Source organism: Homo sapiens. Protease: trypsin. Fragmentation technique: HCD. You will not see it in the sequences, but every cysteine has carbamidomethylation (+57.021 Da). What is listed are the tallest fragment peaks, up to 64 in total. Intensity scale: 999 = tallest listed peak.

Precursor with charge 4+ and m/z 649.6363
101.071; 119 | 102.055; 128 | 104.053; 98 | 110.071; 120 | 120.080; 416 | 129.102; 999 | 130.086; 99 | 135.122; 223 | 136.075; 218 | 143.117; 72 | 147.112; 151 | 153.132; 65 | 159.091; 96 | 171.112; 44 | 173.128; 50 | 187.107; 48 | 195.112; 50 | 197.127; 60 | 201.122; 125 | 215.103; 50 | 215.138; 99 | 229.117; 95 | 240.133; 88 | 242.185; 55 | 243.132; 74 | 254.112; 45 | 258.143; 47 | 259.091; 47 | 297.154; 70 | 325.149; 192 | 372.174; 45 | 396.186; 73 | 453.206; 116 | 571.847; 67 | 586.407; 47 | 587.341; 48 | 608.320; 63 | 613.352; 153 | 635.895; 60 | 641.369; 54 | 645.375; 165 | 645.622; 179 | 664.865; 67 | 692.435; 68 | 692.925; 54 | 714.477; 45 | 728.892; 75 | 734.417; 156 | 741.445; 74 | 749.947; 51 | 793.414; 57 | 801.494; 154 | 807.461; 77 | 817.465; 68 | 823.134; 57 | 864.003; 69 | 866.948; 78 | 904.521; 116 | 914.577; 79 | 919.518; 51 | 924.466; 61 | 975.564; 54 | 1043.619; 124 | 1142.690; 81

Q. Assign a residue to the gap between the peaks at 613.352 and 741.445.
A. The peaks are 128.093 apart, matching lysine (K) with residue mass 128.095.

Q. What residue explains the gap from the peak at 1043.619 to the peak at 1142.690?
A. Observed 99.071, residue mass 99.068, matched to valine (V).

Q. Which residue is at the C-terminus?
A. Lysine [K].

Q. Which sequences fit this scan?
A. KEELLKQLDDLKVELSQLRVAK
Certainty: 90%
Not ruled out: none

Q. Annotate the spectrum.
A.
- immonium Q, 101.071
- immonium E, 102.055
- y1-H2O, 129.102
- y1-NH3, 130.086
- y1, 147.112
- y2-NH3, 201.122
- b2-H2O, 240.133
- b2, 258.143
- internal-EEL, 372.174
- y10 2+, 571.847
- y5, 586.407
- b5, 613.352
- y11 2+, 635.895
- prec-NH3 4+, 645.375
- prec-NH3 4+ M+1, 645.622
- y12 2+, 692.435
- b6, 741.445
- y13 2+, 749.947
- y7, 801.494
- y14 2+, 807.461
- y21 3+, 823.134
- y15 2+, 864.003
- y8, 914.577
- y16-NH3 2+, 919.518
- y9, 1043.619
- y10, 1142.690

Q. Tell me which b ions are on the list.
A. b2, b5 and b6.

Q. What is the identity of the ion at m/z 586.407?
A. The m/z 586.407 peak is y5, meaning the last 5 residues (LRVAK), charge 1+.

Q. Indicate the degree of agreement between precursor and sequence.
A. Error +5.9 ppm vs. calculated m/z 649.6325.